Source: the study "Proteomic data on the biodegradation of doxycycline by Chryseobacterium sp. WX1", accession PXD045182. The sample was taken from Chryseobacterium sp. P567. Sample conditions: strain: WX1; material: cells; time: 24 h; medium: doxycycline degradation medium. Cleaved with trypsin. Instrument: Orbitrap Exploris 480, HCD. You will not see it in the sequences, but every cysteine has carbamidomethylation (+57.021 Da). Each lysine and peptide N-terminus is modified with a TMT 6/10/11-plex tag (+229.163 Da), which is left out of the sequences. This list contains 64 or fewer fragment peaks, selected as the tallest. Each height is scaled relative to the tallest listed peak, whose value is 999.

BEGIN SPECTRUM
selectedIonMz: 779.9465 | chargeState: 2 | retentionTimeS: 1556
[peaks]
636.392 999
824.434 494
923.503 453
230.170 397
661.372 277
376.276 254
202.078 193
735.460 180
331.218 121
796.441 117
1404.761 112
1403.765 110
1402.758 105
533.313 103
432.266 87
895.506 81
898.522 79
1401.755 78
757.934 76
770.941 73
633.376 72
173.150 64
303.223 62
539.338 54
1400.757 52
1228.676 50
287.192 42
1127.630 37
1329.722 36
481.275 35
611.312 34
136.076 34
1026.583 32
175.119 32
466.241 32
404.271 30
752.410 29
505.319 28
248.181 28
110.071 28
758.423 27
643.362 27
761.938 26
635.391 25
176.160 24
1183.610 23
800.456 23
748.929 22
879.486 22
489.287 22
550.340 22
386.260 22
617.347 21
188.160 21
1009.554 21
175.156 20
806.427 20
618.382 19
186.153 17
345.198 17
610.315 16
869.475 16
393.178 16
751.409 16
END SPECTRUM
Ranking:
#1 TTTQYVPYK (prob. 99%)
PTMs: only the fixed ones | Theoretical neutral mass: 1557.8808 Da | Precursor error: -1.5 ppm | Explained intensity: 74% | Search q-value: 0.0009 | Protein match: Adenosylhomocysteinase (ahcY, A0AAD1DUZ9) | Specificity: one end was not made by the enzyme | Order not fixed by the main ion series: none
Explained peaks:
136.08,immonium Y
230.17,whole tag
303.22,a1
331.22,b1
376.28,y1
393.18,internal TQY
404.27,a2
432.27,b2
505.32,a3
533.31,b3
539.34,y2
618.38,y3-H2O
633.38,a4
636.39,y3
643.36,b4-H2O
661.37,b4
735.46,y4
770.94,precursor-H2O++
796.44,a5
806.43,b5-H2O
824.43,b5
895.51,a6
898.52,y5
923.50,b6
1009.55,y6-NH3
1026.58,y6
1127.63,y7
1183.61,b8
1228.68,y8